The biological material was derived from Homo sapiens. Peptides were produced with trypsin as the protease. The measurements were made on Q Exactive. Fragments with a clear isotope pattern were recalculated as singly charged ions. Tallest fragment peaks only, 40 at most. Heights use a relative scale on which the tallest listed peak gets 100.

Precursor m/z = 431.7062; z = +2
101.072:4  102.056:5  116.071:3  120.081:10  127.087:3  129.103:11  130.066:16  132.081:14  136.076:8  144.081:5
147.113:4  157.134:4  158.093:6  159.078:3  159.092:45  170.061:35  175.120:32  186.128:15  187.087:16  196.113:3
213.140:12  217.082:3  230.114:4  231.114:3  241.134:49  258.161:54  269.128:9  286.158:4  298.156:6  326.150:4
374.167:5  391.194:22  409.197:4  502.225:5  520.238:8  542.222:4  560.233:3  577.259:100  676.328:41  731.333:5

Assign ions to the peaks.
175.12 → y1
391.19 → y3
520.24 → y4
577.26 → y5
676.33 → y6
286.16 → b2
158.09 → y1-NH3
374.17 → y3-NH3
502.23 → y4-H2O
560.23 → y5-NH3
258.16 → a2
217.08 → ES internal
102.06 → imm. E
159.09 → imm. W

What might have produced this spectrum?
WVGESER
Match probability: 0.99

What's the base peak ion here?
The peak at m/z 577.259 comes from y5, that is, the last 5 residues (GESER), charge 1+.

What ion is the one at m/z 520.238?
The peak at m/z 520.238 is the ion y4, which here means the last 4 residues (ESER), charge 1+.

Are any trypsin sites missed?
None were missed.